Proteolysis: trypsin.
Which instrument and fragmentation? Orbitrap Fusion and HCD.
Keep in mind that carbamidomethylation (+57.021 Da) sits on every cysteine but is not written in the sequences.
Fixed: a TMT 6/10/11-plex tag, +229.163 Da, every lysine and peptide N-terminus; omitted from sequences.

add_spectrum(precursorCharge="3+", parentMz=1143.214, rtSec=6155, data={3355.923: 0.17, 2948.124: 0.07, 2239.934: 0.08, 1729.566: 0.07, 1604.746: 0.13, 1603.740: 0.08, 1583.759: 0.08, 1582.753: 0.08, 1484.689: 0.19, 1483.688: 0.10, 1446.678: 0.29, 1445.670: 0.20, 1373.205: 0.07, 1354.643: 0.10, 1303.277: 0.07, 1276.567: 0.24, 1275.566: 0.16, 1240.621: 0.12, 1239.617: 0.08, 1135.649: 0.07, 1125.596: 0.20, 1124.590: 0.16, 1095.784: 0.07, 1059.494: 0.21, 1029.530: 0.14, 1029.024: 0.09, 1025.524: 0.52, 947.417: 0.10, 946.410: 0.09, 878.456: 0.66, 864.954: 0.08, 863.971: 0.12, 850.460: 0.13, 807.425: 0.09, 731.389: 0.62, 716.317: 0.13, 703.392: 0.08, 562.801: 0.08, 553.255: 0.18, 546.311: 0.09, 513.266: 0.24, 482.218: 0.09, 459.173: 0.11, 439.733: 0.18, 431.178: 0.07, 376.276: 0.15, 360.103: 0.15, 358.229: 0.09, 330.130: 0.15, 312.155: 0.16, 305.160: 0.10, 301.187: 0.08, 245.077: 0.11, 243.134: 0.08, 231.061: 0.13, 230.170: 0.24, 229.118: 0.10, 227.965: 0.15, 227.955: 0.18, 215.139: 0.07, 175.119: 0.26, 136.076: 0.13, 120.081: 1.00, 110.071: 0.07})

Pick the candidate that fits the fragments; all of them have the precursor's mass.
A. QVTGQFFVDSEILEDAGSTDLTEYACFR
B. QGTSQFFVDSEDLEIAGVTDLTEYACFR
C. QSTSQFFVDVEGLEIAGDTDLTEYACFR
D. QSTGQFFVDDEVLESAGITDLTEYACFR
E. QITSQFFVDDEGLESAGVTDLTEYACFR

Candidate D.

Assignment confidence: confident
Peak annotations:
  120.081 immonium F
  136.076 immonium Y
  175.119 y1
  215.139 IT internal
  229.118 EV internal
  230.170 tag ion
  231.061 DD internal
  243.134 LE internal
  245.077 DE internal
  305.160 y2-NH3
  330.130 VDD internal
  358.229 b1
  360.103 DDE internal
  459.173 VDDE internal
  482.218 y3
  546.311 b3
  553.255 y4
  703.392 a5
  716.317 y5
  731.389 b5
  850.460 a6
  878.456 b6
  946.410 y7
  947.417 y7 iso1
  1025.524 b7
  1059.494 y8
  1124.590 b8
  1125.596 b8 iso1
  1239.617 b9
  1240.621 b9 iso1
  1275.566 y10
  1276.567 y10 iso1
  1354.643 b10
  1445.670 y12
  1446.678 y12 iso1
  1483.688 b11
  1582.753 b12
  1583.759 b12 iso1
  1603.740 y14
  1604.746 y14 iso1